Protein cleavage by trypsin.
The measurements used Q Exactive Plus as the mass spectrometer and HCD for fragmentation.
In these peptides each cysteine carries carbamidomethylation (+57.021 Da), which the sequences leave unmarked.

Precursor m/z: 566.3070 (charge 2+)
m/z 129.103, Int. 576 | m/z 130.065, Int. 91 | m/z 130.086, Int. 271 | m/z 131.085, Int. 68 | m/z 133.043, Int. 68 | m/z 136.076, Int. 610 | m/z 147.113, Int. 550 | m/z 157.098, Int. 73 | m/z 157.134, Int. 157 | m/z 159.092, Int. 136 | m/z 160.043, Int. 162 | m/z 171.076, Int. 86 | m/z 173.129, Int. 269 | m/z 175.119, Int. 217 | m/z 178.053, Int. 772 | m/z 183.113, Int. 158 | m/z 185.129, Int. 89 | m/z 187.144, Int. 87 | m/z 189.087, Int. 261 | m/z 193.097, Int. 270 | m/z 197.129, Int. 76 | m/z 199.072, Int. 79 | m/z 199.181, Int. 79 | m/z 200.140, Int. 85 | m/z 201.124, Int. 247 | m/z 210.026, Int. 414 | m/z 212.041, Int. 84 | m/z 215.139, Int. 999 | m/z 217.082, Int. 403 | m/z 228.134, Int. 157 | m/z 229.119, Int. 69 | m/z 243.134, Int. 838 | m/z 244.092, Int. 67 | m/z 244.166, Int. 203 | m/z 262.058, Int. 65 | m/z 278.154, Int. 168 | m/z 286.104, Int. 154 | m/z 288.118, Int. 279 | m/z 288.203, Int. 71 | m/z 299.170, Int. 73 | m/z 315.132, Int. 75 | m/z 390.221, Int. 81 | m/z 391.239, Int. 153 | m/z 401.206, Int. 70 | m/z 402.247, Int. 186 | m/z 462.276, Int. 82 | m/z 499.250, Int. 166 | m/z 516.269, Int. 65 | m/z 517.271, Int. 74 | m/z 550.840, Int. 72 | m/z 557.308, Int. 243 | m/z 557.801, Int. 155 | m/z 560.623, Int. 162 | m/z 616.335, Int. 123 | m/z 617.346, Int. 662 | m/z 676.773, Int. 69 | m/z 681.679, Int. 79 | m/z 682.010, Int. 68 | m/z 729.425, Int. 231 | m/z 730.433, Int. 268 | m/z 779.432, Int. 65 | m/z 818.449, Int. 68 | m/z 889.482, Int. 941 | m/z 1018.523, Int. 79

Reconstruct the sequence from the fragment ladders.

Precursor m/z = 566.3070, charge = 2+, neutral mass = 1130.599 Da.

Reading the y ions from the C-terminus, with water plus a proton (19.018) as the start:
y1 147.113: +128.095 = K
y2 278.154: +131.041 = M
y3 391.239: +113.085 = L/I
y4 462.276: +71.037 = A
y? 818.449: +356.173 = a gap, not read here
y? 889.482: +71.033 = A
y? 1018.523: +129.041 = E
Step from the last y ion to MH+: 113.08 = L/I

So far the sequence reads LEA<356.173>ALMK, with masses in place of the unread parts. I and L are not distinguished.

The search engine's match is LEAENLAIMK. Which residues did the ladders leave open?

ENL weighs 356.170, for the gap of 356.173.
Its calculated mass is 1130.601 Da, and the precursor gives 1130.599.

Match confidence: 99%
Fragment ions:
y1-H2O	129.10
y1-NH3	130.09
y1	147.11
a2	215.14
b2	243.13
y2	278.15
int(NLA)	299.17
int(AEN)	315.13
y3	391.24
y4	462.28
parent-H2O++	557.31
parent-NH3++	557.80
y7	818.45
y8	889.48
y9	1018.52